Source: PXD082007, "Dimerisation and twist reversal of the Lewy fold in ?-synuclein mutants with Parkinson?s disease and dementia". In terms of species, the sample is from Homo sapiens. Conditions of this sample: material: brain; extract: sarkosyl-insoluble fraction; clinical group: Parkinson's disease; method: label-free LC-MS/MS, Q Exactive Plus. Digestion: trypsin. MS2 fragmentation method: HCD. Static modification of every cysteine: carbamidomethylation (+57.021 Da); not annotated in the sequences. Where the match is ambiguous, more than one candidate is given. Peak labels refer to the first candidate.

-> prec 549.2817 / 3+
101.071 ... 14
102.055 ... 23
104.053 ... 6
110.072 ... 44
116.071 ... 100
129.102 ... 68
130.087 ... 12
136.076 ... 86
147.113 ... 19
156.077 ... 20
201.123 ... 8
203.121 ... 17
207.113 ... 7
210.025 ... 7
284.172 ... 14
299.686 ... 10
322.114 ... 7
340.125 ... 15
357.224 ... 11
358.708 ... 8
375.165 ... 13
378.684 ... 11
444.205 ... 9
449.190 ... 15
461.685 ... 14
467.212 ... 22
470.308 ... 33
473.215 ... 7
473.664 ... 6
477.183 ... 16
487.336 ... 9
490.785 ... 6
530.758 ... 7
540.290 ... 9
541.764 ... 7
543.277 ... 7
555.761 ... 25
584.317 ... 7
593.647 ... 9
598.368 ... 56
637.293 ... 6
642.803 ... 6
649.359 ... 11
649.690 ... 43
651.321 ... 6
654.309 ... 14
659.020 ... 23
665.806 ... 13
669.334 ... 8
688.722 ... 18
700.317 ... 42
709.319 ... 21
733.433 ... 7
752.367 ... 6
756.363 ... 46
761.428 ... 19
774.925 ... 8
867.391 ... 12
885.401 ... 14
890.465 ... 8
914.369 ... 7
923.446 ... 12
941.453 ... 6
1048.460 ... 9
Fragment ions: immonium Q 101.071; immonium E 102.055; immonium H 110.072; y1-H2O 129.102; y1-NH3 130.087; immonium Y 136.076; y1 147.113; y2 284.172; b5^2 299.686; b3 357.224; y6^2 378.684; b4 470.308; y4 540.290; p-H2O^3 543.277; b5 598.368; y5-H2O 651.321; y5 669.334; a6 733.433; y6 756.363; b6 761.428; y7-H2O 867.391; y7 885.401; b7 890.465; y8 1048.460
ID: SRILQYESEQQHK (99%)
PTMs: none
Bond coverage: 9 of 12
From protein: Sorbin and SH3 domain-containing protein 2 (SORBS2, O94875)
Protein's organism: Homo sapiens
Observed mass: 1644.823 Da
Residues the ladder does not order: S1-I3